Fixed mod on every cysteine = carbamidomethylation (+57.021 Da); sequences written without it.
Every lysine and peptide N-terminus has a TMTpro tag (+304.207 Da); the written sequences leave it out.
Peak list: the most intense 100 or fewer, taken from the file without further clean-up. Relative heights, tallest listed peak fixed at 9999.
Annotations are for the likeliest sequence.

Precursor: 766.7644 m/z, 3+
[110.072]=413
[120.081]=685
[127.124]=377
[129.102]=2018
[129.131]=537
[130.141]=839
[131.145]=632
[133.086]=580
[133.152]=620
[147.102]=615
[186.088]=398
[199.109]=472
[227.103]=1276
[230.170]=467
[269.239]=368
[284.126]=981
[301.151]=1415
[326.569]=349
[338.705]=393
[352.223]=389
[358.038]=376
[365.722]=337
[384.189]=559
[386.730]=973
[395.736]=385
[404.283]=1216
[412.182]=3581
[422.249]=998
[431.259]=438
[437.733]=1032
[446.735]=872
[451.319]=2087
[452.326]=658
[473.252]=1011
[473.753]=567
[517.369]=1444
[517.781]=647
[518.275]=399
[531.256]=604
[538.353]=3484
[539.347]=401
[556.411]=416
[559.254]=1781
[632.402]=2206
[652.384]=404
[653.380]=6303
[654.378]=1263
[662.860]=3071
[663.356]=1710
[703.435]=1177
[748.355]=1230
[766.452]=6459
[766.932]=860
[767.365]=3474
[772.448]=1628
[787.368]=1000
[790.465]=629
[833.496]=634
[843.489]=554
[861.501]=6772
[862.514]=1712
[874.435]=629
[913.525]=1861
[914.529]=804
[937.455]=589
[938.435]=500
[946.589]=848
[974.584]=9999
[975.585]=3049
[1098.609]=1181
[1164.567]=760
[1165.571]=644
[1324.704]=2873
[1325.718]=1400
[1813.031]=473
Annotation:
- 451.319: y1 +K
- 538.353: y2 +S
- 653.380: y3 +D
- 913.525: y5 +FI
- 1098.609: y7 +GQ
- 1324.704: y9 +PE
- 662.860: y9^2
- 404.283: b1 +V
- 517.369: b2 +L
- 632.402: b3 +N(+0.98)
- 703.435: b4 +A
- 790.465: b5 +S
- 861.501: b6 +A
- 974.584: b7 +I
- 772.448: b5-18
- 843.489: b6-18
- 833.496: a6
- 946.589: a7
- 186.088: int. GQ
- 199.109: int. PE-28
- 227.103: int. PE
- 284.126: int. PEG
- 412.182: int. PEGQ
- 559.254: int. PEGQF
- 120.081: imm F
- 127.124: reporter
- 129.131: reporter
- 130.141: reporter
- 131.145: reporter
- 133.152: reporter
- 452.326: y1 13C
- 539.347: y2 13C
- 654.378: y3 13C
- 663.356: y9^2 13C
- 862.514: b6 13C
- 914.529: y5 13C
- 975.585: b7 13C
- 1325.718: y9 13C
Peptide call: VLN(+0.98)ASAIPEGQFIDSK - very high
Modified residues: deamidation on N3
Formula: C91[13C]14H170N20[15N]4O32
Precursor error: -2.2 ppm
Cleavages seen: 12 of 15
Precursor neutral mass: 2297.271 Da

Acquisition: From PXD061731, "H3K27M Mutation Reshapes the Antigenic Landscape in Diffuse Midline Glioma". The sample was sourced from Homo sapiens. Sample details: strain: BT245; material: cells; genotype: H3K27M mutant (parental); health: diffuse midline glioma, H3K27-altered; treatment: untreated; medium: tumour stem medium; extract: HLA class I immunoprecipitation (W6/32). Digestion protease: trypsin. Instrument used: Orbitrap Exploris 480. Fragmentation used: HCD.